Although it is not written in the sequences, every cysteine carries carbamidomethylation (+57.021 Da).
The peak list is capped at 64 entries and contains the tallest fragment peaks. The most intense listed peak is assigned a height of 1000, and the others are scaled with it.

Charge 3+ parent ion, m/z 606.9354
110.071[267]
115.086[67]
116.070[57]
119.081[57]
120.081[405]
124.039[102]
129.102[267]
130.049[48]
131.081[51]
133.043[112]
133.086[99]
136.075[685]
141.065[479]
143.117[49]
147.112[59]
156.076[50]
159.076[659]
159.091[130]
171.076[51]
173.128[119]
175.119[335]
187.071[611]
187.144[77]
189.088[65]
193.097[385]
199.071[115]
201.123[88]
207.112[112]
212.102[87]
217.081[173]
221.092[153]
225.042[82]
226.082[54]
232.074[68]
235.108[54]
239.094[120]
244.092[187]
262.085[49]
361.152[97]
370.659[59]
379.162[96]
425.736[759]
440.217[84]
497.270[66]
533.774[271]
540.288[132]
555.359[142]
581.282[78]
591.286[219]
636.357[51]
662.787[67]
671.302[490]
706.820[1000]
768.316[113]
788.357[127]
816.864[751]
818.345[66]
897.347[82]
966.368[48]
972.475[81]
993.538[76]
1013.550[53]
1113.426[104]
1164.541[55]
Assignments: y1 +R = 175.119, y4 +GWY = 581.282, y6^2 +LR = 425.736, y8^2 +TD = 533.774, y9^2 +D = 591.286, y10^2 +C = 671.302, y11^2 +A = 706.820, y12^2 +Y = 788.357, y13^2 +G = 816.864, b2 +GE = 187.071, b3 +G = 244.092, y9-17 = 1164.541, y10-17^2 = 662.787, b3-18 = 226.082, a2 = 159.076, internal-DT-28 = 189.088, internal-GY-28 = 193.097, internal-DT-18 = 199.071, internal-YA-28 = 207.112, internal-DT = 217.081, internal-GY = 221.092, internal-AC = 232.074, internal-YA = 235.108, Imm-C(cam) = 133.043, Imm-Y = 136.075, Imm-W = 159.091
Proposed peptide: GEGYACDTDLRGWYR, confident
Molecular formula: C78H111N23O26S | Monoisotopic mass: 1817.7791 Da | Precursor error: +2.9 ppm | Bond coverage: 9 of 14 | Protein match: Uromodulin (UMOD, P07911)

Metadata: Species sampled: Homo sapiens. Sample conditions: material: urine; clinical group: healthy; extract: protein fraction (ultrafiltration retentate, digested); fraction: fraction 6; method: LC-MS/MS, Q Exactive. Which fragmentation method? HCD.